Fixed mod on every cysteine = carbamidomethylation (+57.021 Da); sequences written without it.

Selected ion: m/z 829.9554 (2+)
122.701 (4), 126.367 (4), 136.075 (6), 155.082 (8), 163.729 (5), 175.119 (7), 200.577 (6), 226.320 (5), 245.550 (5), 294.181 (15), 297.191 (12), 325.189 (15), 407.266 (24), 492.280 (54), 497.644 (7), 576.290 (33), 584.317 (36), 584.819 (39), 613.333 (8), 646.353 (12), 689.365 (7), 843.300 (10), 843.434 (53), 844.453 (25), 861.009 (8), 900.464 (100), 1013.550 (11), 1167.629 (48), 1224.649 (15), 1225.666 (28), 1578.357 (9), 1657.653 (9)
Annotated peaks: y1+ +R at 175.12; y5+ at 576.29; y6+ +L at 689.37; y8+ +PG at 843.43; y9+ +G at 900.46; y10+ +L at 1013.55; y12+ +PG at 1167.63; y12++ at 584.32; y13+ +G at 1224.65; b5+ at 492.28; b7+ +PG at 646.35; a3+ at 294.18; int. GP at 155.08; int. LGPG at 325.19; y12++ isotope at 584.82
Possible sequences: {"(-17.03)-QPLLGPGLGPGLGASWR": "99%"}
PTMs: cyclisation to pyroglutamate on the N-terminus
Theoretical neutral mass: 1657.8940 Da
Precursor error: +1.3 ppm
Matched intensity: 72%
Bonds covered: 8 of 16
Neutral mass: 1657.896 Da

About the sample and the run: Source organism: Homo sapiens. The protein sample was treated with trypsin for digestion. Fragmented using HCD.